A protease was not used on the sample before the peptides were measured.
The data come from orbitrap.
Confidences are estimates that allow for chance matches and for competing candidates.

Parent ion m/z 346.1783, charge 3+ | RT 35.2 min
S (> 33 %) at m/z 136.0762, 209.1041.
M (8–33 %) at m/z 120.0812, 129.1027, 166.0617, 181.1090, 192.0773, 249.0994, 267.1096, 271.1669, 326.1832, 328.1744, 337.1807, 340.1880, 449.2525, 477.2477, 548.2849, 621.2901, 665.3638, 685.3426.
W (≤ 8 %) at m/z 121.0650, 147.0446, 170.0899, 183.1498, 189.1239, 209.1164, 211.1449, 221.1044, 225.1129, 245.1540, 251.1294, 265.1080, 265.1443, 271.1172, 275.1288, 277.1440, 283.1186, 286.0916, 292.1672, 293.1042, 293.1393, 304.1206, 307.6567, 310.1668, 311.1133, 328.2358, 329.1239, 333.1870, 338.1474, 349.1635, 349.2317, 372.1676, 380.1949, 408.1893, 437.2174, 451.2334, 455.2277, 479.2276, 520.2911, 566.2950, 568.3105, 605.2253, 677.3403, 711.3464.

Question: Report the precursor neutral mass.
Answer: 1035.513 Da, which is the difference m/z − 1.00728 multiplied by 3.

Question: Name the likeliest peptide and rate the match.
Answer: YAHPIEHAV (almost certain)

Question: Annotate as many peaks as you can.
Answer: 189.1239 (y2) | 326.1832 (y3) | 455.2277 (y4) | 568.3105 (y5) | 665.3638 (y6) | 333.1870 (y6++) | 372.1676 (b3) | 711.3464 (b6) | 437.2174 (y4-H2O) | 338.1474 (internal EHA) | 340.1880 (internal PIE) | 380.1949 (internal IEH) | 451.2334 (internal IEHA) | 477.2477 (internal HPIE) | 548.2849 (internal PIEHA) | 136.0762 (immonium Y)

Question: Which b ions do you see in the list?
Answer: b3 and b6.

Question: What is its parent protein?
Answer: Fatty acid hydroxylase domain-containing protein 2 (FAXDC2, Q96IV6), residues 219 to 227.

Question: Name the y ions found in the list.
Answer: y2, y3, y4, y5 and y6.